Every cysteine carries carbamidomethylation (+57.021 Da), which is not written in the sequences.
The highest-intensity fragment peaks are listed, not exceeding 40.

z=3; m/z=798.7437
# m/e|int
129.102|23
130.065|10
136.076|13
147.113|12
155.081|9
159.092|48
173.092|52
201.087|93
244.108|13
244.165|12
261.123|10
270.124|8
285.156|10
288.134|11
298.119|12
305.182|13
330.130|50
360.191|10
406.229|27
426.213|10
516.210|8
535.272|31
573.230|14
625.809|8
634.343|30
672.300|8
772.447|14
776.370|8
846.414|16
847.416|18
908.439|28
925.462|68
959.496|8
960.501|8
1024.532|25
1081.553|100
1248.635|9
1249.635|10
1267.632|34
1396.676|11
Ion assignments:
- 147.113: y1
- 772.447: y6
- 1248.635: y11
- 776.370: b7
- 129.102: y1-H2O
- 1249.635: y11 M+1
Interpretation: NAQHDPLLTGVSSSTNPFRPQK, probability 0.60
Measured neutral mass: 2393.209 Da

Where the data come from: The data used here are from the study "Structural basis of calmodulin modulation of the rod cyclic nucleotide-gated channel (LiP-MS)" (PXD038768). The sample was taken from Bos taurus. Sample details: material: rod outer segment membranes. The peptides result from digestion with trypsin. Fragmentation: HCD; instrument: Orbitrap Exploris 480.